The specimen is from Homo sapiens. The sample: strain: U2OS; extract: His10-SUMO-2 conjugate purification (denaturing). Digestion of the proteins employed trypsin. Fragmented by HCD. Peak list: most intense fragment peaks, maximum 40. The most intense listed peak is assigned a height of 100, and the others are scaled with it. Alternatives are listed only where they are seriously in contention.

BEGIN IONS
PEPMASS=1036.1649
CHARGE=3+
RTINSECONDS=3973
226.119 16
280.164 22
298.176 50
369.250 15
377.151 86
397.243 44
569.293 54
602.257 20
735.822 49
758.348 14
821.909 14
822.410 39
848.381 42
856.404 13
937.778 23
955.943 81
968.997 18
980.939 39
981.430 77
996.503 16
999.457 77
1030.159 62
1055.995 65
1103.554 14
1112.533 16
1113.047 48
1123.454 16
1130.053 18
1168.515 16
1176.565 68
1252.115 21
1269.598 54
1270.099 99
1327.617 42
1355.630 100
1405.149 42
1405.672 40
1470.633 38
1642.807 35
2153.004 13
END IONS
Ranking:
1. PSLVGDGEGAILSPSQKPHIC(+57.02)DHC(+57.02)SAAFR	90%
Modifications: carbamidomethylation on C21 and carbamidomethylation on C24
Formula: C132H208N40O43S2
Monoisotopic mass: 3105.4760 Da
Precursor error: -1.0 ppm
Explained intensity: 63%
Cleavages seen: 11 of 28
From protein: Zinc finger protein 281 (ZNF281, Q9Y2X9)
Taxon: Homo sapiens
Observed mass: 3105.473 Da
Peak labels: {"b(3)-H2O": 280.16, "b(3)": 298.18, "a(4)": 369.25, "b(4)": 397.24, "b(6)": 569.29, "y(12)²⁺": 735.82, "y(7)": 848.38, "y(16)²⁺": 955.94, "b(11)": 996.50, "y(17)²⁺": 999.46, "precursor-H2O³⁺": 1030.16, "y(18)²⁺": 1056.00, "y(19)²⁺": 1112.53, "y(9)": 1123.45, "b(22)²⁺": 1130.05, "y(21)²⁺": 1176.57, "y(23)²⁺": 1269.60, "b(24)-NH3²⁺": 1270.10, "y(25)²⁺": 1355.63, "y(26)²⁺": 1405.15, "y(12)": 1470.63}